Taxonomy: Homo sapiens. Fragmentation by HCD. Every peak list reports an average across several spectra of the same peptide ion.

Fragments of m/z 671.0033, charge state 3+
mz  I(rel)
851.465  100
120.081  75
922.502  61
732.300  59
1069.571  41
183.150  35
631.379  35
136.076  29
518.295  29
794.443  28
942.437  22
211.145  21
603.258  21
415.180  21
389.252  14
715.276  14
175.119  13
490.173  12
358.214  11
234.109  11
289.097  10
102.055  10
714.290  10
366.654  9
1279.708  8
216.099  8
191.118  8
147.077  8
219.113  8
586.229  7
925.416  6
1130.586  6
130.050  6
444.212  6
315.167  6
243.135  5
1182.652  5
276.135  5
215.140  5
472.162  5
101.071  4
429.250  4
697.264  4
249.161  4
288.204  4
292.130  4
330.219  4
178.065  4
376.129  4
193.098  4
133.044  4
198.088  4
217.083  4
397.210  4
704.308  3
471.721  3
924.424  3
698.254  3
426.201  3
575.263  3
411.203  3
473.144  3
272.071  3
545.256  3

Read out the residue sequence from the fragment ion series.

The neutral mass of the precursor (m/z 671.0033, 3+) is 2009.988 Da.

y ladder as read from the C-terminus, with water plus a proton (19.018) as the base:
y1 175.119: +156.101 = R
y2 288.204: +113.085 = L/I
y3 389.252: +101.048 = T
y4 518.295: +129.043 = E
y5 631.379: +113.084 = L/I
y6 794.443: +163.064 = Y
y7 851.465: +57.022 = G
y8 922.502: +71.037 = A
y9 1069.571: +147.069 = F
y10 1182.652: +113.081 = L/I
y11 1279.708: +97.056 = P
Subtract the last y ion from the whole peptide (MH+): 731.29 = an open gap

b series, read from the N-terminus, beginning at a proton (1.007):
b? 289.097: +288.090 = an open gap
b? 376.129: +87.032 = S
b? 490.173: +114.044 = N
b? 603.258: +113.085 = L/I
b? 732.300: +129.042 = E
b? 942.437: +210.137 = possibly L/I + P (order not shown)

The steps fix <288.090>SNLEPLFAGYLETLR, where a mass stands for residues that they leave open. L is written for L/I.

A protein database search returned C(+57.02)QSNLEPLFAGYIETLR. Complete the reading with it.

288.090 Da is C(+57.02)Q, whose residues add up to 288.089.
The whole peptide comes to 2009.988 Da, against 2009.988 measured.

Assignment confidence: very high
Fragment matches: 851.465: y7; 120.081: imm. F; 922.502: y8; 732.300: b6; 1069.571: y9; 183.150: internal PL-CO; 631.379: y5; 136.076: imm. Y; 518.295: y4; 794.443: y6; 942.437: b8; 211.145: internal PL; 603.258: b5; 389.252: y3; 715.276: b6-NH3; 175.119: y1; 490.173: b4; 358.214: internal PLF; 289.097: b2; 102.055: imm. E; 714.290: b6-H2O; 1279.708: y11; 216.099: internal QS; 191.118: internal FA-CO; 219.113: internal FA; 586.229: b5-NH3; 925.416: b8-NH3; 444.212: internal SNLE; 315.167: internal SNL; 243.135: internal LE; 1182.652: y10; 276.135: internal FAG; 215.140: internal TL; 472.162: b4-H2O; 101.071: imm. Q; 429.250: internal PLFA; 288.204: y2; 292.130: internal AGY; 376.129: b3; 133.044: a1; 198.088: internal QS-H2O; 704.308: a6; 924.424: b8-H2O; 575.263: a5; 473.144: b4-NH3; 272.071: b2-NH3